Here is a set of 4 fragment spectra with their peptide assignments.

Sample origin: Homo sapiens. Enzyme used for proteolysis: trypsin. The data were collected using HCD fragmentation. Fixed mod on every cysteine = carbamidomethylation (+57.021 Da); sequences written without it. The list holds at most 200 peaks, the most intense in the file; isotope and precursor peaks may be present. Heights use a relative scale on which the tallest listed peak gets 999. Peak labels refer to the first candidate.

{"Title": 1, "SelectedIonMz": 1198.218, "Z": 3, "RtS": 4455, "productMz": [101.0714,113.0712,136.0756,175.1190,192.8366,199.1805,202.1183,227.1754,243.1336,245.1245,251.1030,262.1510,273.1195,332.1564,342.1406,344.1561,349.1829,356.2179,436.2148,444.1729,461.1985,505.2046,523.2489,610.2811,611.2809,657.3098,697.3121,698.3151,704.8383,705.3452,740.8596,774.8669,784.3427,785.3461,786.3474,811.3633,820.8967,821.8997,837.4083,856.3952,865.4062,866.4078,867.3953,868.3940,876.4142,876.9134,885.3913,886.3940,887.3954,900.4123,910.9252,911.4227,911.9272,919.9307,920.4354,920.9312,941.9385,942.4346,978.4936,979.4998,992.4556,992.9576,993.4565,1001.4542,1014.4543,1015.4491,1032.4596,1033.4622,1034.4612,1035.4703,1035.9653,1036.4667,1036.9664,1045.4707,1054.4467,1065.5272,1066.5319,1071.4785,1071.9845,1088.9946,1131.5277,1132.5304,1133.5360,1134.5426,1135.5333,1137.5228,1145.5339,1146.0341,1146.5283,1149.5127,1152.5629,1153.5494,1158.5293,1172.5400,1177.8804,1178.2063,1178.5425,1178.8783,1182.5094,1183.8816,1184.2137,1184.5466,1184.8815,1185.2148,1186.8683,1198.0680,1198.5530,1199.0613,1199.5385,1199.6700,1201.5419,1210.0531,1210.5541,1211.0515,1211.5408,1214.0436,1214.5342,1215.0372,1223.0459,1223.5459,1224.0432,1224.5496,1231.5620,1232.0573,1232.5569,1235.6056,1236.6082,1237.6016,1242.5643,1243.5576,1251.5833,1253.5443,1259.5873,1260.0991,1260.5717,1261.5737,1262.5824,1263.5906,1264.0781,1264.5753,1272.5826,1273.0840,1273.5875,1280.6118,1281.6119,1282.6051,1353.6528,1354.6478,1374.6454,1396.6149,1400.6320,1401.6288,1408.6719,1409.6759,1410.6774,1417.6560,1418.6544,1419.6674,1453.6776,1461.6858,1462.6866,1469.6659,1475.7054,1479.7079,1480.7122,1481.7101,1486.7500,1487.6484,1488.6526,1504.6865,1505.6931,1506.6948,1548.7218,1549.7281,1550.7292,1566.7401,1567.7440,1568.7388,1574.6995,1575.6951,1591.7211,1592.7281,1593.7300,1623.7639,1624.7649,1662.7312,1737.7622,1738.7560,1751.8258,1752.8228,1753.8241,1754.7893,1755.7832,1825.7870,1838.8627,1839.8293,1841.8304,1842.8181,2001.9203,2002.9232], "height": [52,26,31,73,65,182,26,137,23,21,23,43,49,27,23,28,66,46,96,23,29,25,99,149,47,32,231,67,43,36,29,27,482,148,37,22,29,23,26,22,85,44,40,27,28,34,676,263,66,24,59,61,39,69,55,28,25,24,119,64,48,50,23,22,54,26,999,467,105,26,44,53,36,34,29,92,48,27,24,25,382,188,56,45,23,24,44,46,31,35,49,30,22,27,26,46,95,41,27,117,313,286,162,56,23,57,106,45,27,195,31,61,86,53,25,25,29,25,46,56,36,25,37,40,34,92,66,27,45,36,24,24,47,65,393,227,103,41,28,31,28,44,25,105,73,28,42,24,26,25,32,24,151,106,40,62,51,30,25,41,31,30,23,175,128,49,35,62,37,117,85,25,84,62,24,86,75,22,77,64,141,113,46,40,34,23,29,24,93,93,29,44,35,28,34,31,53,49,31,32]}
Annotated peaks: y10 (1032.4596), y9 (885.3913), y8 (784.3427), y10 iso1 (1033.4622), y12 (1260.5717), y11 (1131.5277), y9 iso1 (886.3940), y7 (697.3121), y12 iso1 (1261.5737), y11 iso1 (1132.5304), a2 (199.1805), b14 (1479.7079), b13 (1408.6719), y6 (610.2811), y8 iso1 (785.3461), y15 (1591.7211), b2 (227.1754), b14 iso1 (1480.7122), b9 (978.4936), y14 (1504.6865), y15 iso1 (1592.7281), b13 iso1 (1409.6759), b12 (1280.6118), y10 iso2 (1034.4612), y12 iso2 (1262.5824), y5 (523.2489), y4 (436.2148), b17 (1751.8258), b17 iso1 (1752.8228), b10 (1065.5272), b15 (1566.7401), b8 (865.4062), y14 iso1 (1505.6931), b15-18 (1548.7218), y15-17 (1574.6995), b15 iso1 (1567.7440), b12 iso1 (1281.6119), y1 (175.1190), b18(2+) (919.9307), y7 iso1 (698.3151), y9 iso2 (887.3954), y3 (349.1829), y15-17 iso1 (1575.6951), b9 iso1 (979.4998), b15-18 iso1 (1549.7281), y13 (1417.6560), b18-18(2+) iso1 (911.4227), b18-18(2+) (910.9252), y11 iso2 (1133.5360), b23-17(2+) iso1 (1223.5459), b18(2+) iso1 (920.4354), y10-18 (1014.4543), y17 (1841.8304), b20-18(2+) iso1 (1036.4667), imm Q (101.0714), y13 iso1 (1418.6544), b19-18(2+) iso1 (992.9576), b11 (1152.5629), int(SGQ) (273.1195), y17 iso1 (1842.8181), b14 iso2 (1481.7101), b10 iso1 (1066.5319), b19-18(2+) (992.4556), y6 iso1 (611.2809), b23-17(2+) (1223.0459), b3 (356.2179), y15 iso2 (1593.7300), y12-18 (1242.5643), y11 iso3 (1134.5426), b8 iso1 (866.4078), b20-18(2+) (1035.9653), y16 (1754.7893), b24-17(2+) iso1 (1273.0840), b13(2+) (704.8383), y2 (262.1510), y12 iso3 (1263.5906), b14-18 (1461.6858), b23(2+) iso1 (1232.0573), b13 iso2 (1410.6774), b16 (1623.7639), b18-18(2+) iso2 (911.9272), y8 iso2 (786.3474), b23(2+) (1231.5620), y12-18 iso1 (1243.5576), b23-17(2+) iso2 (1224.0432), b20-18(2+) iso2 (1036.9664), b13(2+) iso1 (705.3452), y16 iso1 (1755.7832), b17(2+) iso1 (876.9134), b18 (1838.8627), b16 iso1 (1624.7649), b23(2+) iso2 (1232.5569), b6 (657.3098), b19 iso1 (2002.9232), y13-17 (1400.6320), imm Y (136.0756), b14-18 iso1 (1462.6866), b19 (2001.9203), y13 iso2 (1419.6674), b17 iso2 (1753.8241), int(SSR[Deamidated]E) (461.1985), y16-17 (1737.7622), b24-17(2+) (1272.5826), int(SQQ) (344.1561), b17(2+) (876.4142), b12 iso2 (1282.6051), b18(2+) iso2 (920.9312), b15-18(2+) (774.8669), y3-17 (332.1564), y10-18 iso1 (1015.4491), y10 iso3 (1035.4703), a8 (837.4083), b24-17(2+) iso2 (1273.5875), b23-17(2+) iso3 (1224.5496), y14 iso2 (1506.6948), y13-17 iso1 (1401.6288), b15-18 iso2 (1550.7292), y16-17 iso1 (1738.7560), int(SY) (251.1030), int(LE) (243.1336), b19-18(2+) iso2 (993.4565), b19(2+) (1001.4542), b22-17(2+) (1158.5293), b15 iso2 (1568.7388), y2-17 (245.1245)
Proposed peptides:
1. LLEGEDAHLSSQQASGQSYSSR[Deamidated]EVFTSSSSSSSR - 0.99

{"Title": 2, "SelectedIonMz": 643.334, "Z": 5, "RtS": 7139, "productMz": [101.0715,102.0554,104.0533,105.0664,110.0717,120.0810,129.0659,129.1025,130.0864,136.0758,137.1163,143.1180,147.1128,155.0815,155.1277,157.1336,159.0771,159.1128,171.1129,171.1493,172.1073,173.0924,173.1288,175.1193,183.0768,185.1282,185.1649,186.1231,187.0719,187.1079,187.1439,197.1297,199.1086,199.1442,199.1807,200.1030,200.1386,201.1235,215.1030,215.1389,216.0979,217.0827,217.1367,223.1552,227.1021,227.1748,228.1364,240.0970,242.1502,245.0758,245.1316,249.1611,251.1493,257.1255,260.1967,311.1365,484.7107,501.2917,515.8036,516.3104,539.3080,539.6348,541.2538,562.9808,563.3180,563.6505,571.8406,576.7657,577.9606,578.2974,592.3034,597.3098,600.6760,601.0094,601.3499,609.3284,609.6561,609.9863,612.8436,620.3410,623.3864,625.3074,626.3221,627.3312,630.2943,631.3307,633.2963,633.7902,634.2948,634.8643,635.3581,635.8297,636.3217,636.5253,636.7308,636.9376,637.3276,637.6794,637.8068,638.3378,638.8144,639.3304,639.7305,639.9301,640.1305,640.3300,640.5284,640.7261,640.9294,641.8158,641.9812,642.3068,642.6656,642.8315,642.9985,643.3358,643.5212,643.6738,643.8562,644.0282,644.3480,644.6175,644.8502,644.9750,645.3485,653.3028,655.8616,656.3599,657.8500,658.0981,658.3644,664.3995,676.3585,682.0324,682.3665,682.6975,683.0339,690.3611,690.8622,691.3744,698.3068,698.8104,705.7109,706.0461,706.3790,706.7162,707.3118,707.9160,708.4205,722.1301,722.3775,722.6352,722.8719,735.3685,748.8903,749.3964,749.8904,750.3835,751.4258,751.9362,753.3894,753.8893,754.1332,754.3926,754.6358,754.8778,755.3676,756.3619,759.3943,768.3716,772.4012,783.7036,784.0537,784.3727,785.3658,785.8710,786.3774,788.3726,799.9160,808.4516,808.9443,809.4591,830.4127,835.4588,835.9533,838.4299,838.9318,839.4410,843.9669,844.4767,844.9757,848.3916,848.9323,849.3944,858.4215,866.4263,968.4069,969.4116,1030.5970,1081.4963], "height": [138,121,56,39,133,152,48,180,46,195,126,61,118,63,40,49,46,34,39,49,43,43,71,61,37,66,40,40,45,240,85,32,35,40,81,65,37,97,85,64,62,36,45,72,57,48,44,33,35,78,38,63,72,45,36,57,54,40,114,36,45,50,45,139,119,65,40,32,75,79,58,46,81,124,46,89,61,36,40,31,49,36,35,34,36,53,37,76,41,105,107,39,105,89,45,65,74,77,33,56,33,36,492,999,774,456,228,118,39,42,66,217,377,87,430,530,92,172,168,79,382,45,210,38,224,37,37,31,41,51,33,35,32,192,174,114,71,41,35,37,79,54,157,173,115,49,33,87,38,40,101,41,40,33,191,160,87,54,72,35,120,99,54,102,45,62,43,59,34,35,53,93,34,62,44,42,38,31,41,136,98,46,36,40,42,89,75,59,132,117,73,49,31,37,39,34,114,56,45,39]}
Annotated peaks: p-17(5+) (639.9301), p-17(5+) iso1 (640.1305), p(5+) (643.3358), p-18(5+) (639.7305), p-17(5+) iso2 (640.3300), p-17(5+) iso3 (640.5284), y19(3+) (682.0324), y19(3+) iso1 (682.3665), y20(3+) iso1 (706.0461), y20(3+) (705.7109), y16(3+) (562.9808), a1 (101.0715), y15(2+) (808.4516), y16(2+) (843.9669), y17(3+) iso1 (601.0094), imm E (102.0554), y16(3+) iso1 (563.3180), y20(3+) iso2 (706.3790), y19(3+) iso2 (682.6975), b8-17 (968.4069), y13(2+) (707.9160), y17(3+) (600.6760), b12-18(2+) (698.3068), b11-18(2+) (633.7902), y14(2+) (751.4258), y19(3+) iso3 (683.0339), y16(3+) iso2 (563.6505), b2 (200.1030), y1 (175.1193), b3-17 (311.1365), b8-17 iso1 (969.4116), b8-17(2+) (484.7107), b12-18(2+) iso1 (698.8104), y20(3+) iso3 (706.7162), y15(3+) (539.3080), b9-17(2+) (541.2538), a2 (172.1073), y16-17(2+) iso1 (835.9533), b11-18(2+) iso1 (634.2948), y14(3+) (501.2917), y16-17(2+) (835.4588), y10(2+) (571.8406), b9-17 (1081.4963), y13(2+) iso1 (708.4205), b2-17 (183.0768), int(GAL) (242.1502), y12(2+) (664.3995), b12(2+) (707.3118), b10-17(2+) (576.7657)
Proposed peptides:
1. QAQQERDELADEIANSSGKGALALEEKRR - 0.90

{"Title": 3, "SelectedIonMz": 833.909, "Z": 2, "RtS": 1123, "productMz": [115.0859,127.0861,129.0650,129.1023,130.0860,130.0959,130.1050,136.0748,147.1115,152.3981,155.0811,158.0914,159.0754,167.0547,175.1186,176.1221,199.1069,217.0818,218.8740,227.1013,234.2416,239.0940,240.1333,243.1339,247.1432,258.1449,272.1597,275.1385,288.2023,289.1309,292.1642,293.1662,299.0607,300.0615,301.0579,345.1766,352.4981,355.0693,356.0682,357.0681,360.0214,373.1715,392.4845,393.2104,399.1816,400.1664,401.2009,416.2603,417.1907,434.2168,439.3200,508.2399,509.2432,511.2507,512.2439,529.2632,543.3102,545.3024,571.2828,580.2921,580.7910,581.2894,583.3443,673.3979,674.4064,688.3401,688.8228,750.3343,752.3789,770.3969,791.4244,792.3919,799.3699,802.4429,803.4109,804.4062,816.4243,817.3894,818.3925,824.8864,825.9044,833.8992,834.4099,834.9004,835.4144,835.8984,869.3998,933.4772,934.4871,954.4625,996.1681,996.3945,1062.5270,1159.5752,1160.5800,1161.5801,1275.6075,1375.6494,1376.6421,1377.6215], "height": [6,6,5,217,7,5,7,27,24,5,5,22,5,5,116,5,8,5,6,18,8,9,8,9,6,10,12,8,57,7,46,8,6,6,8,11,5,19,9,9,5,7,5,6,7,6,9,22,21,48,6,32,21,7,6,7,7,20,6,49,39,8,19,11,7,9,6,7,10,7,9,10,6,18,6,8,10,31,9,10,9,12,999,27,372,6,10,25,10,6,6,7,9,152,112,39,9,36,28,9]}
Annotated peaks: y9 (1159.5752), y1 (175.1186), y9 iso1 (1160.5800), y9(2+) (580.2921), b2 (292.1642), y9(2+) iso1 (580.7910), y9 iso2 (1161.5801), y11 (1375.6494), b4 (508.2399), y11 iso1 (1376.6421), imm Y (136.0748), y7 (933.4772), y3 (416.2603), y1-17 (158.0914), b4 iso1 (509.2432), y4 (545.3024), int(PE) (227.1013), y6 (802.4429), y5 (673.3979), int(KTD) (345.1766), y12(2+) (752.3789), int(EK) (258.1449), y7 iso1 (934.4871), y8 (1062.5270), int(EL) (243.1339), y9(2+) iso2 (581.2894), int(PE-28) (199.1069), b2 iso1 (293.1662), int(EK-18) (240.1333), b2-17 (275.1385), y5 iso1 (674.4064), y9-18(2+) (571.2828), b3 (393.2104), y1 iso1 (176.1221), int(TD) (217.0818)
Proposed peptides:
1. YKTDPEMEKELQR - 0.99

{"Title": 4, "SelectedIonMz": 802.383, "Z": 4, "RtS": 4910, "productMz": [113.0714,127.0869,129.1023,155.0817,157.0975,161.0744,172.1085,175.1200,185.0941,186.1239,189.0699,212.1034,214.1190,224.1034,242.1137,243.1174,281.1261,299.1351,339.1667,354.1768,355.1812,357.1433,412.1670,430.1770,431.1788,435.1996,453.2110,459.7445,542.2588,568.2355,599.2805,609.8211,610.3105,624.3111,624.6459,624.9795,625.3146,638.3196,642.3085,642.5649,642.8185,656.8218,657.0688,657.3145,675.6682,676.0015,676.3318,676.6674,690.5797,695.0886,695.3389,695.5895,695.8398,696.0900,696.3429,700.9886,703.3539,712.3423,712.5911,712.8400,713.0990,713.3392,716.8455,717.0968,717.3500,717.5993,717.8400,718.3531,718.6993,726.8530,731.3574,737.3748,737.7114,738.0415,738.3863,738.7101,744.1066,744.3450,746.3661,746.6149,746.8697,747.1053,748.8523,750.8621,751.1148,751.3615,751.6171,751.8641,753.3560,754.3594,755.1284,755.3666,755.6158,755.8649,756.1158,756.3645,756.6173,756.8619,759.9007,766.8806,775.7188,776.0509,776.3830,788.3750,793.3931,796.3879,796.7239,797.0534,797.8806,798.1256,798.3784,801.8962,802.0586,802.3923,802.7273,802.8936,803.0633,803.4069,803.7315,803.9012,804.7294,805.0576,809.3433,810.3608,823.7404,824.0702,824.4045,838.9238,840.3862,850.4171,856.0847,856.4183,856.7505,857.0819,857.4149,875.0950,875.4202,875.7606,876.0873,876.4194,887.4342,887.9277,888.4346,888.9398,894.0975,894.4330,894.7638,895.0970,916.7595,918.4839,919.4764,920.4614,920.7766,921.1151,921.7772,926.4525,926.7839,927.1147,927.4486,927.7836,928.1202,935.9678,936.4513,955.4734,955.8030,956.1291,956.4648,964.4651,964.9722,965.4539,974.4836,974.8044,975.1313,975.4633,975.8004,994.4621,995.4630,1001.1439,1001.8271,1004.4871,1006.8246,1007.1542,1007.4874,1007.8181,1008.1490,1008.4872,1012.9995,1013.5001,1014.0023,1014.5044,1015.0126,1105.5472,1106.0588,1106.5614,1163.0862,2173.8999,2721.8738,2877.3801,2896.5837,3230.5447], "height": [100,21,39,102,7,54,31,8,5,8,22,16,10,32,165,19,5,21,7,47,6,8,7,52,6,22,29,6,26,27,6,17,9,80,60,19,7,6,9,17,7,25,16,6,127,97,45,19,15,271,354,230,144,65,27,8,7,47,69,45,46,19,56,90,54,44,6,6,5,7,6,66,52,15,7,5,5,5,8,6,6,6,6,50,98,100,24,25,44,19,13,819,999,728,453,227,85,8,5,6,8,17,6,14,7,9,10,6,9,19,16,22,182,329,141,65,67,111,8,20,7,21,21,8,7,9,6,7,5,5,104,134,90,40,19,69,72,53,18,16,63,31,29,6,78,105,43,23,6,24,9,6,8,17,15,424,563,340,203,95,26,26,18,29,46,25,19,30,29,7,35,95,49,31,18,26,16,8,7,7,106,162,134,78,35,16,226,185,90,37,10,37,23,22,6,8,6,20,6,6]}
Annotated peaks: y34(4+) iso1 (755.6158), y34(4+) (755.3666), y34(4+) iso2 (755.8649), y31(3+) iso1 (926.7839), y34(4+) iso3 (756.1158), y31(3+) (926.4525), y31(3+) iso2 (927.1147), y22(2+) (1012.9995), y31(3+) iso3 (927.4486), y22(2+) iso1 (1013.5001), int(PGS) (242.1137), y34(3+) iso1 (1007.1542), y28(3+) iso1 (856.4183), y34(3+) iso2 (1007.4874), y22(3+) (675.6682), y34(3+) (1006.8246), y30(3+) iso1 (894.4330), y28(3+) (856.0847), y22(3+) iso1 (676.0015), y22(2+) iso2 (1014.0023), y28(3+) iso2 (856.7505), y20(3+) (624.3111), y30(3+) (894.0975), y34(3+) iso3 (1007.8181), y29(3+) (875.0950), y24(3+) (737.3748), y19(2+) (887.4342), y20(3+) iso1 (624.6459), a2 (161.0744), b5 (430.1770), y24(3+) iso1 (737.7114), y32(3+) iso1 (955.8030), y22(3+) iso2 (676.3318), y30(3+) iso2 (894.7638), y28(3+) iso3 (857.0819), y22(2+) iso3 (1014.5044), y24(2+) (1105.5472), int(PGS-18) (224.1034), y21(2+) (964.4651), y32(3+) (955.4734), y21(2+) iso1 (964.9722), int(PGSPGG) (453.2110), y20(2+) (935.9678), int(PGSDGK) (542.2588), y32(3+) iso2 (956.1291), y10 (918.4839), y30(3+) iso3 (895.0970), b2 (189.0699), int(GSPG) (299.1351), int(PGS) iso1 (243.1174), p-17(4+) (798.1256), y32(3+) iso3 (956.4648), y20(3+) iso2 (624.9795), y22(3+) iso3 (676.6674), y25(3+) iso1 (776.0509), y13(2+) (609.8211), int(PGG) (212.1034), p-17(4+) iso1 (798.3784), y24(3+) iso2 (738.0415), y27(3+) iso1 (824.0702), p-18(4+) (797.8806), y25(3+) (775.7188), y1 (175.1200), int(PGSD) (357.1433), y27(3+) (823.7404), y22-17(2+) (1004.4871), int(PGSP) (339.1667), b5-18 (412.1670), y20(3+) iso3 (625.3146), y25(2+) (1163.0862), y27(3+) iso2 (824.4045), y16(2+) (766.8806), y25(3+) iso2 (776.3830), b5 iso1 (431.1788), y10(2+) (459.7445)
Proposed peptides:
1. GMPGSPGGPGSDGKPGPPGSQGESGRPGPPGPSGPR - 0.90